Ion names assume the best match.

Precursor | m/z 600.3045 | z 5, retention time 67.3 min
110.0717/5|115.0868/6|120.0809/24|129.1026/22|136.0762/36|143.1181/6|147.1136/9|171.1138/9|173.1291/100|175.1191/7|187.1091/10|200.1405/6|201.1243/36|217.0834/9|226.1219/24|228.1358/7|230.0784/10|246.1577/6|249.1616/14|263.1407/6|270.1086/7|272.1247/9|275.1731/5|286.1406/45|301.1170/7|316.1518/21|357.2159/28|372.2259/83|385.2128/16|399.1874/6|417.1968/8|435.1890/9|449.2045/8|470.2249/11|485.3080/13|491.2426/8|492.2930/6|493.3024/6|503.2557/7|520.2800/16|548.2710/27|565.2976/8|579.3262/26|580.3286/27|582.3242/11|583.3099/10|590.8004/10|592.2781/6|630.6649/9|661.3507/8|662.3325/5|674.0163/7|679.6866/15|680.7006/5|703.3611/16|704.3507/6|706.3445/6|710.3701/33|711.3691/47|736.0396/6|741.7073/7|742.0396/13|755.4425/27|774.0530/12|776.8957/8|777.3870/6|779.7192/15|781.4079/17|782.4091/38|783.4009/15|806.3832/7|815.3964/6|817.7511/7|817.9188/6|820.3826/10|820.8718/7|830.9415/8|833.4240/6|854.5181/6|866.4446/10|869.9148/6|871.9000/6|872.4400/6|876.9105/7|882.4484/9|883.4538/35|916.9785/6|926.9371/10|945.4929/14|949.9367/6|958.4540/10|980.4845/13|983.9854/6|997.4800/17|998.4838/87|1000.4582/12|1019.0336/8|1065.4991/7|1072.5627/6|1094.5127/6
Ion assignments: 998.4838 = b19-17^2+, 372.2259 = y3, 286.1406 = b3, 136.0762 = Imm-Y, 357.2159 = a4, 548.2710 = b5, 755.4425 = y7, 120.0809 = Imm-F, 129.1026 = y1-18, 385.2128 = b4, 520.2800 = a5, 703.3611 = y20^3+, 679.6866 = y19^3+, 779.7192 = y22^3+, 945.4929 = y18^2+, 742.0396 = y21^3+ iso1, 485.3080 = y4, 582.3242 = y5-17, 866.4446 = y16^2+, 272.1247 = int(GDV), 630.6649 = y18^3+, 171.1138 = b2, 435.1890 = int(GDVY), 147.1136 = y1, 661.3507 = b6, 1019.0336 = y19^2+, 830.9415 = y15^2+, 301.1170 = int(NDA), 741.7073 = y21^3+, 143.1181 = a2, 1072.5627 = y10, 854.5181 = y8, 916.9785 = y17^2+, 110.0717 = Imm-H, 275.1731 = y2
Peptide candidates:
1. LGDVYINDAFGTAHRAHSSMVGVNLPQK - fairly confident
Modified residues: none | Matched intensity: 43% | Cleavages seen: 19 of 27 | Protein: Phosphoglycerate kinase (PGK1, A0A6J0SUG5) | Taxon: Pogona vitticeps | Measured neutral mass: 2996.486 Da
Likely interfering peptide: SLDTAMSFVAR (2+), giving 175.1191 = y1, 201.1243 = b2, 246.1577 = y2, 316.1518 = b3, 417.1968 = b4, 492.2930 = y4, 579.3262 = y5, 710.3701 = y6, 781.4079 = y7, 882.4484 = y8, 997.4800 = y9

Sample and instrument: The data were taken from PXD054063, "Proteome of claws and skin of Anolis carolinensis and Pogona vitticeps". The study covers Anolis carolinensis and Pogona vitticeps. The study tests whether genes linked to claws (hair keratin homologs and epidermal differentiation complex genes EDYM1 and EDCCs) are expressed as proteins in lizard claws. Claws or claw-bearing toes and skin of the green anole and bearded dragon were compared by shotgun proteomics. Sample details: material: back skin. Peptides were generated by digestion with trypsin. Precursors were fragmented using HCD; instrument: Orbitrap Exploris 480.